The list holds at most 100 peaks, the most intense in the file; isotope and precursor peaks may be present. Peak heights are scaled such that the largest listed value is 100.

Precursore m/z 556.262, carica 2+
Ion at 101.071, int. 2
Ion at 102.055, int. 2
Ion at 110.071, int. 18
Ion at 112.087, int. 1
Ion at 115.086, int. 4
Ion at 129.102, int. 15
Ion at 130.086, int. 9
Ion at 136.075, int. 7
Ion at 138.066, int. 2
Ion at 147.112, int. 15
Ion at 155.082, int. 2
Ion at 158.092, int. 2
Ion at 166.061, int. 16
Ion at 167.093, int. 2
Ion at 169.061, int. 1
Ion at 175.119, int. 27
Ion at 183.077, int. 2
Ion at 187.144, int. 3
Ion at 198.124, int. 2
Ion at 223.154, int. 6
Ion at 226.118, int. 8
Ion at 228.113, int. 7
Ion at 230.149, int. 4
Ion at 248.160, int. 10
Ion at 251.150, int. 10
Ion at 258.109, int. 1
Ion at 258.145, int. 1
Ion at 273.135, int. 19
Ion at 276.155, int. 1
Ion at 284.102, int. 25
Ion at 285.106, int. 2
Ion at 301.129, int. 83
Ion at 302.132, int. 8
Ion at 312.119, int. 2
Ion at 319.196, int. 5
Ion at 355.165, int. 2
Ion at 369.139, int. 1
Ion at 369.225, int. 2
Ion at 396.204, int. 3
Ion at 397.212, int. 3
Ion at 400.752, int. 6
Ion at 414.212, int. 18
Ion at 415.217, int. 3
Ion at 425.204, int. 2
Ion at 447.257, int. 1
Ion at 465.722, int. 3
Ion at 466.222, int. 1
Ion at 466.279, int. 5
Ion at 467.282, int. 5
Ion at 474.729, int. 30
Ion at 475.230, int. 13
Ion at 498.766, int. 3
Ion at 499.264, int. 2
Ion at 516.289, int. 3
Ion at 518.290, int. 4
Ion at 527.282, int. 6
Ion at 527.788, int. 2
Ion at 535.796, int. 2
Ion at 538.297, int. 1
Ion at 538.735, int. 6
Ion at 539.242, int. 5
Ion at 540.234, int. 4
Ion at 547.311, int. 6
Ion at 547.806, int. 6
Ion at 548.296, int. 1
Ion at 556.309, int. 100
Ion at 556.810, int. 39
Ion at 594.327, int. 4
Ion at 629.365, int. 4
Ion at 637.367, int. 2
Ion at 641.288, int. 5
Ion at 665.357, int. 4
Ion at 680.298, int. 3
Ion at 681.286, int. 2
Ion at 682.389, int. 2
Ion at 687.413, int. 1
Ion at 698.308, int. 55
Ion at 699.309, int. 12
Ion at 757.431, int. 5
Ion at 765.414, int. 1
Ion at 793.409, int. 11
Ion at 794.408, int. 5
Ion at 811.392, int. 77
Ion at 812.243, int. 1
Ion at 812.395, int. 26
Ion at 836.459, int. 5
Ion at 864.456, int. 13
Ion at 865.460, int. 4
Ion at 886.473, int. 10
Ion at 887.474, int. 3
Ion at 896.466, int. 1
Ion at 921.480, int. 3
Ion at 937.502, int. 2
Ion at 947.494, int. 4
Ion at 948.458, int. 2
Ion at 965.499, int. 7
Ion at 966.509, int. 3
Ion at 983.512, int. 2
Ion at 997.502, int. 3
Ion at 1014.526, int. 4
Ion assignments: y1 175.119, y4 540.234, y5 641.288, y6 698.308, y7 811.392, y8 948.458, y8++ 474.729, b2 301.129, b3 414.212, y1-NH3 158.092, y6-H2O 680.298, y6-NH3 681.286, y8-H2O++ 465.722, b3-H2O 396.204, a2 273.135, int HL-CO 223.154, int HL 251.150, imm(H) 110.071, imm(R-NH3) 112.087, imm(Y) 136.075, b2 isotope 302.132, b3 isotope 415.217, y8-H2O++ isotope 466.222, y8++ isotope 475.230, y6 isotope 699.309, y7 isotope 812.395
First choice: YHLGTSYDR [secure, 99%]
Modifications: none
Chemical formula: C49H70N14O16
Theoretical neutral mass: 1110.5094 Da
Bonds covered: 6 of 8
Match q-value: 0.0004
Protein: 2-oxoglutarate dehydrogenase, mitochondrial (ogdh, Q54JE4)
Neutral mass: 1110.509 Da
Residues whose order the peaks leave open: S6-D8

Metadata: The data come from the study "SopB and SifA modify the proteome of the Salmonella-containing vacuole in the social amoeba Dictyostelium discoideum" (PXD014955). The study covers Dictyostelium discoideum and Salmonella enterica subsp. enterica serovar Typhimurium str. 14028S. Sample conditions: fraction: gel slice 3. Cleaved with trypsin. Note that the data were acquired on Q Exactive with HCD fragmentation.